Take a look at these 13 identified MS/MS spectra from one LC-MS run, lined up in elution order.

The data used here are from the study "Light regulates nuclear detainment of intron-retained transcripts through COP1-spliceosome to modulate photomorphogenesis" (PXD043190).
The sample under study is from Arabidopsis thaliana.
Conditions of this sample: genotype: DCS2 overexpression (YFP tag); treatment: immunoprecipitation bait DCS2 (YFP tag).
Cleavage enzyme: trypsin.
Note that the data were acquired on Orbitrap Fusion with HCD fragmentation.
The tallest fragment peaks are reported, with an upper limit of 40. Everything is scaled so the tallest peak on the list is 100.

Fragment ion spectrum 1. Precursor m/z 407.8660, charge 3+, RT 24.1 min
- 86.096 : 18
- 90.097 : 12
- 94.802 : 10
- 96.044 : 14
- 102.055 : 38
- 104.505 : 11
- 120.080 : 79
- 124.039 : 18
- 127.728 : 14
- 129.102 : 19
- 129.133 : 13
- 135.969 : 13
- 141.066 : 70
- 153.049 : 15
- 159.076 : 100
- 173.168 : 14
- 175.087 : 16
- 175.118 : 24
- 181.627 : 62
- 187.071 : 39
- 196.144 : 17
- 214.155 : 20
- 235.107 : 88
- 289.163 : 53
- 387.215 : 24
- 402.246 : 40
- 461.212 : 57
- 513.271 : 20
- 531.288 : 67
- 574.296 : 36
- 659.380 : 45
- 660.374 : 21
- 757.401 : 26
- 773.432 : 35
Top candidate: GEDFNKENLR
Posterior probability: 0.99
Precursor error: -2.0 ppm; Intensity explained: 46%; Cleavages seen: 6 of 9
Explained peaks:
- y1, 175.118
- y3, 402.246
- y4, 531.288
- y5, 659.380
- y6, 773.432
- y6 2+, 387.215
- b2, 187.071
- y4-H2O, 513.271
- a2, 159.076
- imm L/I, 86.096
- imm E, 102.055
- imm F, 120.080

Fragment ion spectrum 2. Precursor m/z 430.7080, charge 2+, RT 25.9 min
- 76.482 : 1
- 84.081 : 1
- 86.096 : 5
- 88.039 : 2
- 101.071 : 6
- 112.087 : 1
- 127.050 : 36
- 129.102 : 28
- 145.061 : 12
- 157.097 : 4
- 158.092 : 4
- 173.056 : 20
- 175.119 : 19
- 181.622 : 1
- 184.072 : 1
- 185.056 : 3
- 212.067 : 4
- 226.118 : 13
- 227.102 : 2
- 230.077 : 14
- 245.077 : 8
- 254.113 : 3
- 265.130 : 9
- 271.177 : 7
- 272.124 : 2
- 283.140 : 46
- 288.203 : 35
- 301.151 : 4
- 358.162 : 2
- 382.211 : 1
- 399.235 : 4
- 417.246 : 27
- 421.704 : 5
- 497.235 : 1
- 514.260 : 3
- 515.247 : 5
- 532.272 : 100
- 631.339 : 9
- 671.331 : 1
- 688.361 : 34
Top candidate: GDGVDELR
Posterior probability: 0.99
Precursor error: -2.5 ppm; Intensity explained: 73%; Cleavages seen: 6 of 7
Explained peaks:
- y1, 175.119
- y2, 288.203
- y3, 417.246
- y4, 532.272
- y5, 631.339
- y6, 688.361
- b2, 173.056
- b3, 230.077
- y1-NH3, 158.092
- y2-NH3, 271.177
- y3-H2O, 399.235
- y4-H2O, 514.260
- y4-NH3, 515.247
- y6-NH3, 671.331
- b3-H2O, 212.067
- a2, 145.061
- precursor-H2O 2+, 421.704
- GV-CO internal, 129.102
- GV internal, 157.097
- DE internal, 245.077
- DGV internal, 272.124
- DEL internal, 358.162
- imm L/I, 86.096
- imm D, 88.039
- imm R-NH3, 112.087

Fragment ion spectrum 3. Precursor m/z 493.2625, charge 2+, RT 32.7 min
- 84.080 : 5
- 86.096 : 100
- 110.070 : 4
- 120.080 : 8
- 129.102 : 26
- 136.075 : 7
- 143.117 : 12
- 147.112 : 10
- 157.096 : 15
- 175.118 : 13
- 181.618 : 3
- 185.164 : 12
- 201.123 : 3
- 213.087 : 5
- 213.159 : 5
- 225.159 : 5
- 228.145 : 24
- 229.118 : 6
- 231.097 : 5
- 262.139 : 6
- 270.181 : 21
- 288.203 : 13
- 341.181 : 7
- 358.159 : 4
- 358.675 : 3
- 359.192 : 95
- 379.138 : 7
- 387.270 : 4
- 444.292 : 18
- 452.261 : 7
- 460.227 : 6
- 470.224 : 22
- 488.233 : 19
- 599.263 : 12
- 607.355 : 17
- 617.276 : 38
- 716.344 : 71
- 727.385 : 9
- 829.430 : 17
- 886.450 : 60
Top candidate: VGIVEEPDK
Posterior probability: 0.99
Precursor error: -2.4 ppm; Intensity explained: 78%; Cleavages seen: 8 of 8
Explained peaks:
- y1, 147.112
- y2, 262.139
- y3, 359.192
- y4, 488.233
- y5, 617.276
- y6, 716.344
- y6 2+, 358.675
- y7, 829.430
- y8, 886.450
- b2, 157.096
- b3, 270.181
- y3-H2O, 341.181
- y4-H2O, 470.224
- y5-H2O, 599.263
- a2, 129.102
- IV-CO internal, 185.164
- VE-CO internal, 201.123
- PD internal, 213.087
- IV internal, 213.159
- VE internal, 229.118
- VEE internal, 358.159
- imm K-NH3, 84.080
- imm L/I, 86.096

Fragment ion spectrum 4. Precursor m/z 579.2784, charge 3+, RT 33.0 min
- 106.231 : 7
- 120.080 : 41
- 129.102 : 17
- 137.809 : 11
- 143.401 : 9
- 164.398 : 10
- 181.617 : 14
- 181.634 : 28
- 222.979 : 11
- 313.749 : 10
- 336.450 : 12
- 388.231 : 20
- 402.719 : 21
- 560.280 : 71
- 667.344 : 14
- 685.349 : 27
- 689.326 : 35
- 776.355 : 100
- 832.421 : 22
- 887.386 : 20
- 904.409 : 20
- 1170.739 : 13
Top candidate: LGSKPDSFQSEGDNVR
Posterior probability: 0.90
Precursor error: -2.3 ppm; Intensity explained: 69%; Cleavages seen: 6 of 15
Explained peaks:
- y3, 388.231
- y5, 560.280
- y6, 689.326
- y7, 776.355
- y8, 904.409
- b7, 685.349
- b8, 832.421
- y8-NH3, 887.386
- b7-H2O, 667.344
- imm F, 120.080

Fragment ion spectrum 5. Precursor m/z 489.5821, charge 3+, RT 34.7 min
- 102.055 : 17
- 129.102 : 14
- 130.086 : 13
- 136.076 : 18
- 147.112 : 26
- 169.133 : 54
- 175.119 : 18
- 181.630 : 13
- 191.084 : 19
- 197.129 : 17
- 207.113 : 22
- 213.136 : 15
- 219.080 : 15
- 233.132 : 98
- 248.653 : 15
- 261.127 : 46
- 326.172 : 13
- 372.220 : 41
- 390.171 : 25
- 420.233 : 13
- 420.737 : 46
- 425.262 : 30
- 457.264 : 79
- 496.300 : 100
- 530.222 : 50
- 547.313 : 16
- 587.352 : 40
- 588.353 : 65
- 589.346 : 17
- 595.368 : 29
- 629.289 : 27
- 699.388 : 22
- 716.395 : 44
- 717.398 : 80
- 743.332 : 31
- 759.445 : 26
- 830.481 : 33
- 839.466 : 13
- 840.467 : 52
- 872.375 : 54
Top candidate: DREEVNEVAHLR
Posterior probability: 0.99
Precursor error: -2.0 ppm; Intensity explained: 28%; Cleavages seen: 7 of 11
Explained peaks:
- y1, 175.119
- y3, 425.262
- y3 2+, 213.136
- y4, 496.300
- y4 2+, 248.653
- y5, 595.368
- b4, 530.222
- b5, 629.289
- b6, 743.332
- b7, 872.375
- imm E, 102.055

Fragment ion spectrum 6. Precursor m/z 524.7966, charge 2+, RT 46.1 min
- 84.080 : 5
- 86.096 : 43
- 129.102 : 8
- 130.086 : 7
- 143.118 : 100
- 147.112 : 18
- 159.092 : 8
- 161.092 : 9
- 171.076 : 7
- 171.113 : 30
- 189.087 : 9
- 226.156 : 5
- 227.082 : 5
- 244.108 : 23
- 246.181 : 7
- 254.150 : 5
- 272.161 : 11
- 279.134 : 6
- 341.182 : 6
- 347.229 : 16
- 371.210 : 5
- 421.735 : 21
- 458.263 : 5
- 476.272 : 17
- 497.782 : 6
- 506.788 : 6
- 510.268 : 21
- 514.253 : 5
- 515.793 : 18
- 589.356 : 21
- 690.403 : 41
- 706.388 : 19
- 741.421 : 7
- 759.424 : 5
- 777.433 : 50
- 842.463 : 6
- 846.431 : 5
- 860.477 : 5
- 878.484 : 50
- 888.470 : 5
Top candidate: GLTSTIETVK
Posterior probability: 0.99
Precursor error: -2.4 ppm; Intensity explained: 77%; Cleavages seen: 8 of 9
Explained peaks:
- y1, 147.112
- y2, 246.181
- y3, 347.229
- y4, 476.272
- y5, 589.356
- y6, 690.403
- y7, 777.433
- y8, 878.484
- b2, 171.113
- b3, 272.161
- y1-H2O, 129.102
- y1-NH3, 130.086
- y4-H2O, 458.263
- y7-H2O, 759.424
- y8-H2O, 860.477
- b3-H2O, 254.150
- b4-H2O, 341.182
- a2, 143.118
- precursor-H2O 2+, 515.793
- TS-CO internal, 161.092
- TS-H2O internal, 171.076
- TS internal, 189.087
- imm K-NH3, 84.080
- imm L/I, 86.096

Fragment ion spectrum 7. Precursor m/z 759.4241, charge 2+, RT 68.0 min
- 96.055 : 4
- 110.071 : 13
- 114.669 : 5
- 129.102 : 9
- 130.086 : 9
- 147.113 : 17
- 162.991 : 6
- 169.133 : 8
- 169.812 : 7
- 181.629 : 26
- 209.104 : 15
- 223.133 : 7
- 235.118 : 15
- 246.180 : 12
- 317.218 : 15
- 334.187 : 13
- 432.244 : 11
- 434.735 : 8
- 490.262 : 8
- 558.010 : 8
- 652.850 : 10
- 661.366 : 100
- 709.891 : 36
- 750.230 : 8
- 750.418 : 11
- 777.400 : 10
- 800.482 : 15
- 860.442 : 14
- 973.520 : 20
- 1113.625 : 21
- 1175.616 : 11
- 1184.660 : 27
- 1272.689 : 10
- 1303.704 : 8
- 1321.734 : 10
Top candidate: VPHANQAAALIDAVK
Posterior probability: 0.99
Precursor error: -1.7 ppm; Intensity explained: 77%; Cleavages seen: 11 of 14
Explained peaks:
- y1, 147.113
- y2, 246.180
- y3, 317.218
- y4, 432.244
- y8, 800.482
- y11, 1113.625
- y12, 1184.660
- y13, 1321.734
- y13 2+, 661.366
- y14 2+, 709.891
- b3, 334.187
- b9, 860.442
- b10, 973.520
- y1-H2O, 129.102
- y1-NH3, 130.086
- y13-H2O, 1303.704
- y13-NH3 2+, 652.850
- a2, 169.133
- precursor-H2O 2+, 750.418
- HA internal, 209.104
- PH internal, 235.118
- imm H, 110.071

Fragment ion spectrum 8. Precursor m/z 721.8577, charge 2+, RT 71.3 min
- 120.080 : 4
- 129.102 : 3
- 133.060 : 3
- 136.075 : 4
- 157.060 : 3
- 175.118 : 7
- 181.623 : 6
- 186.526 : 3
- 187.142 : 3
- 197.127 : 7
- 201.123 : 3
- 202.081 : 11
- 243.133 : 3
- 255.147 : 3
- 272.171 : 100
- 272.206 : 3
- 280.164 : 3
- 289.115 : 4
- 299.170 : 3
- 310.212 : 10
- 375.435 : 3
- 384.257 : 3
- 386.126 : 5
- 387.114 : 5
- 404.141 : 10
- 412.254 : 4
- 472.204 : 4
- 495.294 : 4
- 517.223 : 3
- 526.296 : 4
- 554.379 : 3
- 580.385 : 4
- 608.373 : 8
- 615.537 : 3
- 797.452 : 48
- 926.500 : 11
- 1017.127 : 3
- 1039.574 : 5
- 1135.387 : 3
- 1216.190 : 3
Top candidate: SNSDLEPSILDPR
Posterior probability: 0.99
Precursor error: -2.8 ppm; Intensity explained: 68%; Cleavages seen: 7 of 12
Explained peaks:
- y1, 175.118
- y2, 272.171
- y7, 797.452
- y8, 926.500
- y9, 1039.574
- b2, 202.081
- b3, 289.115
- b4, 404.141
- b5, 517.223
- y2-NH3, 255.147
- b4-H2O, 386.126
- b4-NH3, 387.114
- SI internal, 201.123
- LE internal, 243.133

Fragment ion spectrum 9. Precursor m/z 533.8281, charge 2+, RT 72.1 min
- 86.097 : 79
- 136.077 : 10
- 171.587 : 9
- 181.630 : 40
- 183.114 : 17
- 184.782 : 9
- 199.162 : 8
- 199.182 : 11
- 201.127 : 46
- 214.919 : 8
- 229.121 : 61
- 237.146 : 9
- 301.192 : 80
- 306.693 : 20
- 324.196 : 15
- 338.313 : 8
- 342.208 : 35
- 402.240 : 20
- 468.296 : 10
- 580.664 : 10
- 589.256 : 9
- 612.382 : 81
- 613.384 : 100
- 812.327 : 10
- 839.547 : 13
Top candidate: EVLIPITPGK
Posterior probability: 0.99
Precursor error: -1.6 ppm; Intensity explained: 61%; Cleavages seen: 5 of 9
Explained peaks:
- y3, 301.192
- y4, 402.240
- y6, 612.382
- y6 2+, 306.693
- b2, 229.121
- b3, 342.208
- b3-H2O, 324.196
- a2, 201.127
- imm L/I, 86.097

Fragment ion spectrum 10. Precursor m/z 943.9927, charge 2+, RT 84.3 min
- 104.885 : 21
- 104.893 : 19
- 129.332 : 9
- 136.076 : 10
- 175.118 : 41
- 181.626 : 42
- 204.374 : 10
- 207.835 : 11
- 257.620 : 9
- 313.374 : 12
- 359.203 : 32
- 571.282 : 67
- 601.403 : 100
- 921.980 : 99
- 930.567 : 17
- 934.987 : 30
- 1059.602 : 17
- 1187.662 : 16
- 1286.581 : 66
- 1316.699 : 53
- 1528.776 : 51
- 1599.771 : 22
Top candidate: TTRPDEQETLDSLLIR
Posterior probability: 0.99
Precursor error: -1.9 ppm; Intensity explained: 68%; Cleavages seen: 8 of 15
Explained peaks:
- y1, 175.118
- y5, 601.403
- y8, 930.567
- y9, 1059.602
- y10, 1187.662
- y11, 1316.699
- y13, 1528.776
- b3, 359.203
- b5, 571.282
- b11, 1286.581
- b14, 1599.771
- precursor-H2O 2+, 934.987

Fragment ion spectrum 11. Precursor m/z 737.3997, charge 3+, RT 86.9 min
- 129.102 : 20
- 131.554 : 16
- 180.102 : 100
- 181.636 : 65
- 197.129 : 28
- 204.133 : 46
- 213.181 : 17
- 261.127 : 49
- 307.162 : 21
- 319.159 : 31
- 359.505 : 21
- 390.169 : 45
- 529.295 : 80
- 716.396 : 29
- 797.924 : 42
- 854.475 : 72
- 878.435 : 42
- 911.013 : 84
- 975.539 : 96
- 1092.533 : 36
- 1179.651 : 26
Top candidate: LM(ox)EIINQRPTIIQDPLDGK
Posterior probability: 0.90
Precursor error: -0.2 ppm; Intensity explained: 61%; Cleavages seen: 7 of 18
Explained peaks:
- y2, 204.133
- y3, 319.159
- y5, 529.295
- y14 2+, 797.924
- y15 2+, 854.475
- y16 2+, 911.013
- y17 2+, 975.539
- b2, 261.127
- b3, 390.169
- y1-H2O, 129.102
- b2-CH4SO, 197.129

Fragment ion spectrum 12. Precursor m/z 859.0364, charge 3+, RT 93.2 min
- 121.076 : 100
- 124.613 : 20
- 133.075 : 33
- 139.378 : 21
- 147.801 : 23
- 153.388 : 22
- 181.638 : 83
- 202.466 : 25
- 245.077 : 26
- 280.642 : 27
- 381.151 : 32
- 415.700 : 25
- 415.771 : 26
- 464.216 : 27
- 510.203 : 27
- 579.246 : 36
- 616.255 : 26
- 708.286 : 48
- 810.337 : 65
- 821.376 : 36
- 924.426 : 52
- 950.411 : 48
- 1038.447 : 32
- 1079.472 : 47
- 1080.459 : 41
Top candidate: DHQETQALDETDLEELEDMGEK
Posterior probability: 0.90
Precursor error: -1.6 ppm; Intensity explained: 37%; Cleavages seen: 8 of 21
Explained peaks:
- y4, 464.216
- y5, 579.246
- y6, 708.286
- y7, 821.376
- y8, 950.411
- b3, 381.151
- b7, 810.337
- b9, 1038.447
- DE internal, 245.077

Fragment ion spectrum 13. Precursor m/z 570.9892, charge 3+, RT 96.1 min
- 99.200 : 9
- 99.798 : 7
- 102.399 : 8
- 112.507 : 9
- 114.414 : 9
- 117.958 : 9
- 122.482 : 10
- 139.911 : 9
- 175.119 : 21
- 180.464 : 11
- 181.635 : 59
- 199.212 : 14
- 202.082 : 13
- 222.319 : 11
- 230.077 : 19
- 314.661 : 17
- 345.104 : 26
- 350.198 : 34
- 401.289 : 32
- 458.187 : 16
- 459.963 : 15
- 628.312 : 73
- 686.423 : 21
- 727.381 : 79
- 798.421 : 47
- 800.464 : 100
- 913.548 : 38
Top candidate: VPQVGM(ox)VAINDGILLR
Posterior probability: 0.90
Precursor error: -2.4 ppm; Intensity explained: 62%; Cleavages seen: 7 of 15
Explained peaks:
- y1, 175.119
- y3, 401.289
- y6, 686.423
- y7, 800.464
- y8, 913.548
- b6, 628.312
- b7, 727.381
- b8, 798.421
- ND-CO internal, 202.082
- ND internal, 230.077